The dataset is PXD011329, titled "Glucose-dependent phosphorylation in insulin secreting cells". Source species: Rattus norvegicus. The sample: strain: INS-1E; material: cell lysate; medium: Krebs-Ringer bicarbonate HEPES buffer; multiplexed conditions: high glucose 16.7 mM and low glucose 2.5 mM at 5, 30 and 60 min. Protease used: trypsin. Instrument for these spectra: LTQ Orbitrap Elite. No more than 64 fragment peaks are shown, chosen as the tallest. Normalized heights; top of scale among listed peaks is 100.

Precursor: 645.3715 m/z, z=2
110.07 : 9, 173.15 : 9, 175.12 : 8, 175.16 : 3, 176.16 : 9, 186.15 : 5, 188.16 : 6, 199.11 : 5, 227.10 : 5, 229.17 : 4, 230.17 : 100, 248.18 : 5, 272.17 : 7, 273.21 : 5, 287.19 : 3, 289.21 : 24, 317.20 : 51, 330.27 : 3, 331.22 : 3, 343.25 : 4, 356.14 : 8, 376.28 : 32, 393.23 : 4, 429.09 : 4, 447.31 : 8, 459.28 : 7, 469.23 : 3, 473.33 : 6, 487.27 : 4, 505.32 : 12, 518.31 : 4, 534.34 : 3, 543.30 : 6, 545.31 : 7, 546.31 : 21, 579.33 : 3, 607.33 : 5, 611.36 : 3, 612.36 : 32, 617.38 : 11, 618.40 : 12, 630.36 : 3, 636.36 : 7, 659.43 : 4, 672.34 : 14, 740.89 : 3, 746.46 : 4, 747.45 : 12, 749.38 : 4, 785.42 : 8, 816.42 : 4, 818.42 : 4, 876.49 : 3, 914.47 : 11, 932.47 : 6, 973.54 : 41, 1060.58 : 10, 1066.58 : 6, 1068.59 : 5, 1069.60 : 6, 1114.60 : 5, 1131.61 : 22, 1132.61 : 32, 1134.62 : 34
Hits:
- [+229.1629]-SPEELEK[+229.1629] [0.50]
- [+229.1629]-SPEEIEK[+229.1629] [0.50]
Measured neutral mass: 1288.728 Da
Ion assignments (best match):
* 376.28 = y(1)
* 505.32 = y(2)
* 618.40 = y(3)
* 747.45 = y(4)
* 876.49 = y(5)
* 973.54 = y(6)
* 487.27 = y(6)++
* 317.20 = b(1)
* 543.30 = b(3)
* 672.34 = b(4)
* 785.42 = b(5)
* 914.47 = b(6)
* 289.21 = a(1)
* 636.36 = precursor-H2O++
* 356.14 = int PEE
* 469.23 = int PEEL
* 230.17 = tag ion